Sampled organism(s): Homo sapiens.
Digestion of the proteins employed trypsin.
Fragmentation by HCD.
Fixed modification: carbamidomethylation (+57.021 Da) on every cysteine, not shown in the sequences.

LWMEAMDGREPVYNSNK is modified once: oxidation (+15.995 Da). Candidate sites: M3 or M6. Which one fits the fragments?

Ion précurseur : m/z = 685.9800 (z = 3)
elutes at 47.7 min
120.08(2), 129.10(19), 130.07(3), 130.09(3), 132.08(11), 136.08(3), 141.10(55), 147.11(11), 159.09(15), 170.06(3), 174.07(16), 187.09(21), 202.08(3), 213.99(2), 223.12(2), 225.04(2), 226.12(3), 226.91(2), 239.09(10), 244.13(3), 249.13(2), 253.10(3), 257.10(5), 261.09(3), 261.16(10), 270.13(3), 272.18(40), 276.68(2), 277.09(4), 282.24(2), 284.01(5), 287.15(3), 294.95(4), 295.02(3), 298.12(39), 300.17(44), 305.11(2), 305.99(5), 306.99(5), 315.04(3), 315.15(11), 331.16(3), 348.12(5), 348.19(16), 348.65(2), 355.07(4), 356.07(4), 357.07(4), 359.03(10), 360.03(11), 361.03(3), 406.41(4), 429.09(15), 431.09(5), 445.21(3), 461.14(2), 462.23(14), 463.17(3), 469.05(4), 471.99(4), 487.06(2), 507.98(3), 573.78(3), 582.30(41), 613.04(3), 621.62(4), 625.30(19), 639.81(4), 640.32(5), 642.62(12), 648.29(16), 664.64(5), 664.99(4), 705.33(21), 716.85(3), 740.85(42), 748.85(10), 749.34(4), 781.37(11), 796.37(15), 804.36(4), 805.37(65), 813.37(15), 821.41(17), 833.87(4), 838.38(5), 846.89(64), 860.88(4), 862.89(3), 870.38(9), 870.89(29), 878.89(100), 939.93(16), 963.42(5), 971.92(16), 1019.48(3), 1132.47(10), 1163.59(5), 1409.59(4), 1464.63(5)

The position is M3, as in LWM[Oxidation]EAMDGREPVYNSNK. The site that agrees with y12++ at 705.33, y13++ at 740.85 and y14++ at 805.37 is M3 and not M6.

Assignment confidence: highly likely
Identified fragments: y1-H2O (129.10), y1-NH3 (130.09), Imm-Y (136.08), y1 (147.11), Imm-W (159.09), int(NS) (202.08), y2-NH3 (244.13), y2 (261.16), a2 (272.18), int(M[Oxidation]E) (277.09), b2 (300.17), y3-NH3 (331.16), int(M[Oxidation]EA) (348.12), y3 (348.19), y4-NH3 (445.21), y4 (462.23), int(WM[Oxidation]E) (463.17), y10-NH3++ (573.78), y10++ (582.30), y5 (625.30), y11++ (639.81), y11++ iso1 (640.32), y16+++ (648.29), y12++ (705.33), y13++ (740.85), y14-H2O++ (796.37), y14++ (805.37), y15-CH4SO++ (846.89), y15-NH3++ (870.38), y15++ (878.89), y16-CH4SO++ (939.93), y16-NH3++ (963.42), y16++ (971.92), y10 (1163.59)